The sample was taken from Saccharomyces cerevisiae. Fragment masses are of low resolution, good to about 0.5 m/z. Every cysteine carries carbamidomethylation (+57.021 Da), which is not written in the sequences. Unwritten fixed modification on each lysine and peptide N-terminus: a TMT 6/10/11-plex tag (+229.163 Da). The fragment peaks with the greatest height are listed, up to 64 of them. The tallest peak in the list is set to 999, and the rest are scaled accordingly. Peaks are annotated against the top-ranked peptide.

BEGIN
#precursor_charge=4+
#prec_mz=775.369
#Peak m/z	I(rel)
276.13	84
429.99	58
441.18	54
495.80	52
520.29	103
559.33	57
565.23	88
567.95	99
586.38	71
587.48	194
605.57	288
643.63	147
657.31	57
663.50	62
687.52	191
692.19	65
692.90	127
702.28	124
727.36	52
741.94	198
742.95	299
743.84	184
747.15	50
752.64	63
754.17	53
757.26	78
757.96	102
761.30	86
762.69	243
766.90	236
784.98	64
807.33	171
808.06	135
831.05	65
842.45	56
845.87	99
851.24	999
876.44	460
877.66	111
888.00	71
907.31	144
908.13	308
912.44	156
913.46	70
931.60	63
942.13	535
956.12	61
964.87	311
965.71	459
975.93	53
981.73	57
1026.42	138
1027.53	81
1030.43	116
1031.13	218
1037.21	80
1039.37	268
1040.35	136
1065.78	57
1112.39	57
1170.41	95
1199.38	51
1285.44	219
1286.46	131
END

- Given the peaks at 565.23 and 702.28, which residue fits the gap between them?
  The separation is 137.05, consistent with histidine (H) at residue mass 137.06.

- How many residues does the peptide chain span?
  Number of residues: 23.

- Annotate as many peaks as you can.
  [(851.24, "y(13)++"), (942.13, "b(21)+++"), (876.44, "b(6)"), (964.87, "y(15)++"), (742.95, "y(11)++"), (605.57, "y(14)+++"), (1039.37, "b(7)"), (1285.44, "b(9)"), (741.94, "y(17)+++"), (687.52, "y(16)+++"), (807.33, "y(12)++"), (912.44, "y(7)"), (907.31, "y(14)++"), (1026.42, "y(9)"), (1040.35, "b(7) isotope"), (1286.46, "b(9) isotope"), (702.28, "y(5)"), (1030.43, "y(16)++"), (520.29, "b(7)++"), (567.95, "y(13)+++"), (1170.41, "b(8)"), (565.23, "y(4)"), (761.30, "b(5)"), (276.13, "y(2)"), (1027.53, "y(9) isotope"), (1037.21, "b(14)++"), (913.46, "y(7) isotope"), (956.12, "y(15)-H2O++"), (559.33, "b(3)")]

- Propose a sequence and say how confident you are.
  NTNSDDYMDISETKGGPIHCETR
Posterior probability: 0.99

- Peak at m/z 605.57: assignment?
  That's y(14)+++ at m/z 605.57, in other words the last 14 residues (ISETKGGPIHCETR), charge 3+.

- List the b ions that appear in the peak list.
  b3, b5, b6, b7, b8, b9, b14 and b21.